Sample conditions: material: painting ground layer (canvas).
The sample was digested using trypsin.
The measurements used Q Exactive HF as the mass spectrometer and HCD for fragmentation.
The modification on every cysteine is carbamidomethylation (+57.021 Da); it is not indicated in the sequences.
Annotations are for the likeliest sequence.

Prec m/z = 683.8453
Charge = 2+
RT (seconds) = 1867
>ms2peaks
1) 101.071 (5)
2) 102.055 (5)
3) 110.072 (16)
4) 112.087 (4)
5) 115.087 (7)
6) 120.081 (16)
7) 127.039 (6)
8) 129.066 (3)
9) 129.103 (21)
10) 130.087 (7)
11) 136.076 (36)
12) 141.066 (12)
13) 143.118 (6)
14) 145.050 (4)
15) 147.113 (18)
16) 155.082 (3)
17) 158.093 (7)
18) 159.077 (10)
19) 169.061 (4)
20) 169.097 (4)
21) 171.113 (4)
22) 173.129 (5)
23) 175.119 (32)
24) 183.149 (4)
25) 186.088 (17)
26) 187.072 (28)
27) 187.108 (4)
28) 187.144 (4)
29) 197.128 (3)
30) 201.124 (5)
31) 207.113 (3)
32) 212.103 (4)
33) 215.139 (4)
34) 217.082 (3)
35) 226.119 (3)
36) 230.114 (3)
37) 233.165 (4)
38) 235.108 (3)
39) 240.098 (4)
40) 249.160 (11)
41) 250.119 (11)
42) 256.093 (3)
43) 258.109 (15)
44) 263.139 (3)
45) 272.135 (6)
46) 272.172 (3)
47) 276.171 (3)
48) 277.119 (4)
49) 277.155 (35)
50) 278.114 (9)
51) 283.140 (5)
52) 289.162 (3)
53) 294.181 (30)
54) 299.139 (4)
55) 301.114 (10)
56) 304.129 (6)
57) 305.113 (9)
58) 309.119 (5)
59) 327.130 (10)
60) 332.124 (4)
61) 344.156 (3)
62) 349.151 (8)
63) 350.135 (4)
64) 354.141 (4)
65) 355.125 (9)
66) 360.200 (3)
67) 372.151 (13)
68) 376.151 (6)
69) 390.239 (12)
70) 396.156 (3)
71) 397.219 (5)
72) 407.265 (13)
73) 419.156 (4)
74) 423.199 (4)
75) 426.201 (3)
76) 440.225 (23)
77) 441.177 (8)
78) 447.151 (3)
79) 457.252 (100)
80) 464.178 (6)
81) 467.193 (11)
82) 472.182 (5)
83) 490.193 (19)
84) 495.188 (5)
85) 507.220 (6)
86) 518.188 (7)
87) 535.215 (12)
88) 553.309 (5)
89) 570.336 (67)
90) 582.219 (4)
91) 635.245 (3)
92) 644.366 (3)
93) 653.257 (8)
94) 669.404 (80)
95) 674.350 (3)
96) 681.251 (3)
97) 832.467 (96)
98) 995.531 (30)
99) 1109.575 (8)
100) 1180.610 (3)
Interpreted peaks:
ion	m/z
y1	175.12
y2	289.16
y3	360.20
y4	457.25
y5	570.34
y6	669.40
y7	832.47
y8	995.53
y9	1109.58
y10	1180.61
b2	187.07
b3	258.11
b4	372.15
b5	535.22
y1-NH3	158.09
y2-NH3	272.14
y4-NH3	440.23
y5-NH3	553.31
b2-H2O	169.06
b3-H2O	240.10
b4-H2O	354.14
b4-NH3	355.13
b5-NH3	518.19
b6-NH3	681.25
a2	159.08
a3	230.11
a4	344.16
a5	507.22
internal PA	169.10
internal AN	186.09
internal NY-CO	250.12
internal YV	263.14
internal NY	278.11
internal PAN	283.14
internal DAN	301.11
internal ANY	349.15
internal YYV	426.20
internal NYY	441.18
internal DANY	464.18
imm. R-NH3	112.09
imm. Y	136.08
Possible identities:
- ADANYYVLPANR 99%
Modified residues: none | Molecular formula: C61H91N17O19 | Monoisotopic mass: 1365.6677 Da | Precursor mass error: +6.1 ppm | Explained intensity: 63% | Bonds covered: 10 of 11 | Order not fixed by the main ion series: A1-D2